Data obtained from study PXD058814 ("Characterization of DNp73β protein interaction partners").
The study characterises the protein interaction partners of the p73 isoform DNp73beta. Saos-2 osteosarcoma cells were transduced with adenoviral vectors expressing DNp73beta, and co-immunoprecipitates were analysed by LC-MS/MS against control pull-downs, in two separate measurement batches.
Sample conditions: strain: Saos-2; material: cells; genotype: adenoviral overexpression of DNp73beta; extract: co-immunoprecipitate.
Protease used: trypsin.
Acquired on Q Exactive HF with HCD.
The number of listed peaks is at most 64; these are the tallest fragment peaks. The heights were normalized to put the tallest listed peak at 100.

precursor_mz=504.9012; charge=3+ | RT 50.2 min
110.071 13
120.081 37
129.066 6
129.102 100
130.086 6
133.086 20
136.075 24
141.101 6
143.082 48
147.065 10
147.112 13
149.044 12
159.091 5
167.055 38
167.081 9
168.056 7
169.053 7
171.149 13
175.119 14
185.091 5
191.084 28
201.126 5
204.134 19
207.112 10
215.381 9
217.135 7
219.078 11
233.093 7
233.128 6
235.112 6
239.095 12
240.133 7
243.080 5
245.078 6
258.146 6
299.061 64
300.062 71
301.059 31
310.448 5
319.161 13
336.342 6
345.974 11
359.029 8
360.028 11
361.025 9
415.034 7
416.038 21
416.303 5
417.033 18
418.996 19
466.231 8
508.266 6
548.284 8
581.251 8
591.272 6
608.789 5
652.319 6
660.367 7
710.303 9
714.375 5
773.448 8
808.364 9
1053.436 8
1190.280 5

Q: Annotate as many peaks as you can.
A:
147.112: y(1)
204.134: y(2)
319.161: y(3)
466.231: y(4)
581.251: y(5)
710.303: y(6)
1053.436: y(9)
591.272: y(10)++
219.078: b(2)
129.102: y(1)-H2O
130.086: y(1)-NH3
191.084: a(2)
120.081: imm(F)

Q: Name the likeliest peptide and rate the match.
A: SMIKEVDEDFDGK - secure

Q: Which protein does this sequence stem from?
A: EF-hand domain-containing protein D1 (EFHD1, Q9BUP0), residues 133 to 145.

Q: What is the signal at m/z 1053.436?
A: m/z 1053.436 corresponds to y(9), i.e. the last 9 residues (EVDEDFDGK), charge 1+.

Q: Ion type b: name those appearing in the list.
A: b2.

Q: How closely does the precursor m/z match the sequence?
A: The m/z should be 504.9011 in theory, so the error is +0.3 ppm.